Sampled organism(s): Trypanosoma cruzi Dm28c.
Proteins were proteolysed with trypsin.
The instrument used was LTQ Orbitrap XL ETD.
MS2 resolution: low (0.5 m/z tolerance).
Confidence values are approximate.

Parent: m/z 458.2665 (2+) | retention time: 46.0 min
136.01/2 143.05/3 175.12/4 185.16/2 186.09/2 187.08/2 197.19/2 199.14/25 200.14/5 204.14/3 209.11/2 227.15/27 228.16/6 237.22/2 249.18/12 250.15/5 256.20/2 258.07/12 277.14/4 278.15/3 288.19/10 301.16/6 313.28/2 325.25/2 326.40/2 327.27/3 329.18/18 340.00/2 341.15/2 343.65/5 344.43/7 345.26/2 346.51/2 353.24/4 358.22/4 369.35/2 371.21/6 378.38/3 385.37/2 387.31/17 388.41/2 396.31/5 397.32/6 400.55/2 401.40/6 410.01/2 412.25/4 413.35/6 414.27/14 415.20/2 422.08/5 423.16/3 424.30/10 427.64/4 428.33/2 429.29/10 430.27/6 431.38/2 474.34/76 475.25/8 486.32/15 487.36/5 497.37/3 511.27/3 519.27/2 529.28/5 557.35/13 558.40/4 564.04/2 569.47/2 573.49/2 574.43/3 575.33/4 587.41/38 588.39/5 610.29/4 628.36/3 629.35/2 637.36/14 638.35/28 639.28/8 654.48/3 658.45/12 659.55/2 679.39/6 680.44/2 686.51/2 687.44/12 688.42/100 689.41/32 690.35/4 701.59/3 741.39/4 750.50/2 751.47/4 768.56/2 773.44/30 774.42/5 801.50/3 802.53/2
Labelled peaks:
mz,ion
175.12,y1+ +R
288.19,y2+ +L
387.31,y3+ +V
474.34,y4+ +S
587.41,y5+ +L
658.45,y6+ +A
773.44,y7+ +D
143.05,b2+ +AA
258.07,b3+ +D
329.18,b4+ +A
529.28,b6+ +LS
628.36,b7+ +V
741.39,b8+ +L
569.47,y5-H2O+
424.30,b5-H2O+
511.27,b6-H2O+
388.41,y3+ iso1
475.25,y4+ iso1
588.39,y5+ iso1
629.35,b7+ iso1
659.55,y6+ iso1
774.42,y7+ iso1
Possible sequences:
1. AADALSVLR [99%]
Modified residues: none
Molecular formula: C39H70N12O13
Calculated mass: 914.5185 Da
Mass error: -0.1 ppm
Intensity explained: 34%
Backbone bonds with an ion: 7 of 8
Protein: Kinesin-like protein (TCDM_02185, V5B6Q5)
Protein positions: 213-221
Taxon: Trypanosoma cruzi
Precursor neutral mass: 914.518 Da
Stretches of unproven order: none